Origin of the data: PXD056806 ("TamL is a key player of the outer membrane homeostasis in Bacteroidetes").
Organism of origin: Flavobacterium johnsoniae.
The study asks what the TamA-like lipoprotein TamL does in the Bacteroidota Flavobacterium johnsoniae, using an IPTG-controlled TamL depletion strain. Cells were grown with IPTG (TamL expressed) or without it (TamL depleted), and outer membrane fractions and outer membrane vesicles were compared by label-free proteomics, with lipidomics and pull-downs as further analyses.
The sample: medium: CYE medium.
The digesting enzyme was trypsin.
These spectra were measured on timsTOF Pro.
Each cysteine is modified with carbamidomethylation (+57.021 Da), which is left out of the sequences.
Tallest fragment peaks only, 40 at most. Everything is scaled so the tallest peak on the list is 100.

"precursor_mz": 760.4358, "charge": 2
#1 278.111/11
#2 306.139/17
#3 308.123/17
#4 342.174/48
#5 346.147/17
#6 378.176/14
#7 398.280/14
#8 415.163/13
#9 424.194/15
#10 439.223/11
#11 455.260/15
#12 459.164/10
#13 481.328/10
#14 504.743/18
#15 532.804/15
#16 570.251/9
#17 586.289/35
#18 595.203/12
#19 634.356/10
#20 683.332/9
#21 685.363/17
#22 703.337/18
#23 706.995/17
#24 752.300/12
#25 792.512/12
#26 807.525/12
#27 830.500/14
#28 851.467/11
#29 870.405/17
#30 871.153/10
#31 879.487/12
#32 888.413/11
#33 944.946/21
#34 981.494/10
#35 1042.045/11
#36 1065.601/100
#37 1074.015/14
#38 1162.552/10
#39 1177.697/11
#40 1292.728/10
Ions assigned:
y5	586.289
y6	685.363
y10	1065.601
y12	1292.728
b3	342.174
b4	455.260
y8-H2O	851.467
b6-NH3	634.356
Shortlist:
* NLNIPVLAVPENAR: 90%
Formula: C67H114N20O20
Calculated mass: 1518.8518 Da
Explained intensity: 37%
Backbone bonds with an ion: 5 of 13
Order taken from the database: N1-L2, P5-A8, P10-R14